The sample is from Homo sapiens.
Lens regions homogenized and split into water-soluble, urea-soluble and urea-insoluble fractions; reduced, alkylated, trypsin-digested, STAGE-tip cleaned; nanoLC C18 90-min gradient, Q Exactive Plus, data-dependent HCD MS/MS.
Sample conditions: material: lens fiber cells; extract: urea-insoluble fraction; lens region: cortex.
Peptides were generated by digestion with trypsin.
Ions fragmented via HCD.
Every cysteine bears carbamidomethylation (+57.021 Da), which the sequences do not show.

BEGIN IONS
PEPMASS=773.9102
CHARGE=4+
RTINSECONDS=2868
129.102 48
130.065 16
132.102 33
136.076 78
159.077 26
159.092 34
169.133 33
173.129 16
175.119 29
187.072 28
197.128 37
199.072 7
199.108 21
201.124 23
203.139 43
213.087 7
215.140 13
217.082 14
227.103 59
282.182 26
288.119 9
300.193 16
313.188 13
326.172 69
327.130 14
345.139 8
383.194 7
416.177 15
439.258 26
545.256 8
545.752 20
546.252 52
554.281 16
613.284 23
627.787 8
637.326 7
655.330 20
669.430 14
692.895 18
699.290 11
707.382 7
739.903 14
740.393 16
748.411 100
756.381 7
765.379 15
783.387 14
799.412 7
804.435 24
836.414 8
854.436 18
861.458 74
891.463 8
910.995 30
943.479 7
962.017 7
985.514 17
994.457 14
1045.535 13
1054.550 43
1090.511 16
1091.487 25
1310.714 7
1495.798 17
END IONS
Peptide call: LSVLKGAKPDVSN[+0.9840]GQPEVTGEPVELN[+0.9840]TQAL (50%) / LSVLKGAKPDVSN[+0.9840]GQPEVTGEPVELNTQAL via the M+1 peak (20%) / LSVLKGAKPDVSN[+0.9840]GQPEVTGEPVELNTQ[+0.9840]AL (10%)
Assigned peaks for the first candidate: 132.10 (y1) | 173.13 (a2) | 201.12 (b2) | 203.14 (y2) | 282.18 (b3-H2O) | 288.12 (int TGE) | 300.19 (b3) | 313.19 (y3-H2O) | 326.17 (int PEV) | 327.13 (int N[+0.9840]TQ-H2O) | 345.14 (int N[+0.9840]TQ) | 383.19 (int GEPV) | 416.18 (int N[+0.9840]TQA) | 439.26 (int PVEL) | 554.28 (int PVELN[+0.9840]) | 613.28 (int PEVTGE) | 655.33 (int PVELN[+0.9840]T) | 669.43 (b7) | 739.90 (b15-NH3++) | 748.41 (b15++) | 861.46 (b17++) | 911.00 (b18++) | 985.51 (y9) | 1045.54 (b21-H2O++) | 1054.55 (b21++) | 1495.80 (b15)